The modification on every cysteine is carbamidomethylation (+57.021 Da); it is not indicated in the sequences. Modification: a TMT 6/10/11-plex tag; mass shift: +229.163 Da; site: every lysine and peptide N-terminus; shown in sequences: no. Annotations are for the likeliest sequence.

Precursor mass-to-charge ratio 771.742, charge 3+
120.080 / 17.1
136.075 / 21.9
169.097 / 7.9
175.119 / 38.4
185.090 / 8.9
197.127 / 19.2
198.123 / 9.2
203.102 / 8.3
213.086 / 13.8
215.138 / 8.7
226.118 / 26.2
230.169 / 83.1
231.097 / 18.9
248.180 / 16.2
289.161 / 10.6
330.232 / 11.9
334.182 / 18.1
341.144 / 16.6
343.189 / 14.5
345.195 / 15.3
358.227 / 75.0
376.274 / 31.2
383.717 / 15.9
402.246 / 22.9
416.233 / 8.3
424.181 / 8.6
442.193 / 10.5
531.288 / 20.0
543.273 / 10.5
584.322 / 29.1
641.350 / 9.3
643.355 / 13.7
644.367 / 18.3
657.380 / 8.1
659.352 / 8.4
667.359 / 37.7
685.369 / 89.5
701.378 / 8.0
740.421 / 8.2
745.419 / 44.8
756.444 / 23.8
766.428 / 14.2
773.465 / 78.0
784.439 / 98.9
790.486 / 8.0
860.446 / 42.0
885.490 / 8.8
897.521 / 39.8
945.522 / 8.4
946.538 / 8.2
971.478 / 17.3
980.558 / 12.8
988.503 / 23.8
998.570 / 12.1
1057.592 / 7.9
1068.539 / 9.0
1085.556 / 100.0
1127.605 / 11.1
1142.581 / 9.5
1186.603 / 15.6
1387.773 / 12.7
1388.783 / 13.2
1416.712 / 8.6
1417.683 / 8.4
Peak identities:
ion	m/z
y(1) +R	175.119
y(2) +N	289.161
y(3) +L	402.246
y(4) +E	531.288
y(5) +I	644.367
y(6) +T	745.419
y(7) +D	860.446
y(8) +Q	988.503
y(9) +P	1085.556
y(10) +T	1186.603
b(1) +Q	358.227
b(3) +PE	584.322
b(4) +T	685.369
b(5) +V	784.439
b(6) +L	897.521
b(7) +T	998.570
b(8) +E	1127.605
y(8)-NH3	971.478
y(9)-NH3	1068.539
b(4)-H2O	667.359
b(5)-H2O	766.428
b(7)-H2O	980.558
a(1)	330.232
a(5)	756.444
internal LT-H2O	197.127
internal PQ-CO	198.123
internal ET-CO	203.102
internal ET-H2O	213.086
internal LT	215.138
internal PQ	226.118
internal ET	231.097
internal PQD	341.144
internal TPQD	442.193
internal PETVLT	641.350
intact tag	230.169
Interpretation: QPETVLTETPQDTIELNR
Estimated probability: 99%
Modifications: only the fixed ones | Monoisotopic mass: 2312.2063 Da | Source protein: Cell division cycle protein 27 homolog (CDC27, P30260) | Protein positions: 197-214 | Protein's organism: Homo sapiens | Measured neutral mass: 2312.204 Da

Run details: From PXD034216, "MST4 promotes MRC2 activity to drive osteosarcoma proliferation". The biological source of the sample is Homo sapiens. Sample conditions: strain: SaOS-2; material: osteosarcoma cells; tmt mix: MST4 overexpression and empty vector control, three replicates each. Proteolysis was carried out with trypsin. The peptide ions were fragmented by HCD; the mass spectrometer was Orbitrap Fusion.